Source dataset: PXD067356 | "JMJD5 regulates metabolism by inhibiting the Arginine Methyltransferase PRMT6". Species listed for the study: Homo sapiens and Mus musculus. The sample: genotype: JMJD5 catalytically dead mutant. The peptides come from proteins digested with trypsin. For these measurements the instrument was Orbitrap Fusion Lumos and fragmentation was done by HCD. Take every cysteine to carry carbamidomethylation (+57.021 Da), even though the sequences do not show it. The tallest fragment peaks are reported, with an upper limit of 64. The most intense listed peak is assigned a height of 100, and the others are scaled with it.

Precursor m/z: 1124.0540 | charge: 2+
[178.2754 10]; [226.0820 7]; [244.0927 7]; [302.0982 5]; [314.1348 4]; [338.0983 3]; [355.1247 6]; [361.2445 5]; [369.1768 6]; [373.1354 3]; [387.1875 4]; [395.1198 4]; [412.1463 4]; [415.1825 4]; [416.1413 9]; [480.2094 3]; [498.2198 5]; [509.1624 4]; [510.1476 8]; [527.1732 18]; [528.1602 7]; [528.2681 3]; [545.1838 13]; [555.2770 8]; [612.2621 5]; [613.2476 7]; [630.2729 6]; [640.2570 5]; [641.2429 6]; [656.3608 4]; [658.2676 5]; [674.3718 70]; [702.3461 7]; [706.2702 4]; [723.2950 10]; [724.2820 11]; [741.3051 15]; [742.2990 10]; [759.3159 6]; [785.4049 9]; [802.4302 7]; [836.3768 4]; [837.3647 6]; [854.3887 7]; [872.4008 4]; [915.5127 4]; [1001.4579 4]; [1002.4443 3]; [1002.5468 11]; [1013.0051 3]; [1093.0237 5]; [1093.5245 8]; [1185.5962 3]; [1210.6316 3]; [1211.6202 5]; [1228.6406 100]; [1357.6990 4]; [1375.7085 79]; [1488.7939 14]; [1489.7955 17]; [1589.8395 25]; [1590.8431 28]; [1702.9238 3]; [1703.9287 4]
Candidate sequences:
1. ENEGDITIFPESLQPSETLK (99%)
Chemical formula: C98H155N23O37
Monoisotopic mass: 2246.0954 Da
Precursor mass error: -0.9 ppm
Intensity explained: 82%
From protein: SCL-interrupting locus protein (STIL, Q15468)
Location: 1244-1263
Protein's organism: Homo sapiens
Neutral mass: 2246.093 Da
Stretches of unproven order: E1-N2, G4-D5, P10-E11, P15-E17, T18-K20
Explained peaks: {"b_2-H2O": 226.0820, "b_2": 244.0927, "int(EGD)": 302.0982, "int(PES)": 314.1348, "b_3-H2O": 355.1247, "y_3": 361.2445, "b_3": 373.1354, "int(GDIT)": 387.1875, "b_4-H2O": 412.1463, "int(EGDI)": 415.1825, "int(NEGD)": 416.1413, "b_5-H2O": 527.1732, "b_5-NH3": 528.1602, "int(PSETL)": 528.2681, "b_5": 545.1838, "int(PESLQ)": 555.2770, "a_6": 630.2729, "b_6-H2O": 640.2570, "b_6-NH3": 641.2429, "y_6-H2O": 656.3608, "b_6": 658.2676, "y_6": 674.3718, "b_7-H2O": 741.3051, "b_7": 759.3159, "y_7-NH3": 785.4049, "y_7": 802.4302, "b_8-H2O": 854.3887, "b_8": 872.4008, "y_8": 915.5127, "b_9-H2O": 1001.4579, "b_9-NH3": 1002.4443, "y_9": 1002.5468, "y_11-H2O": 1210.6316, "y_11-NH3": 1211.6202, "y_11": 1228.6406, "y_12-H2O": 1357.6990, "y_12": 1375.7085, "y_13": 1488.7939, "y_13+i": 1489.7955, "y_14": 1589.8395, "y_14+i": 1590.8431, "y_15": 1702.9238, "y_15+i": 1703.9287}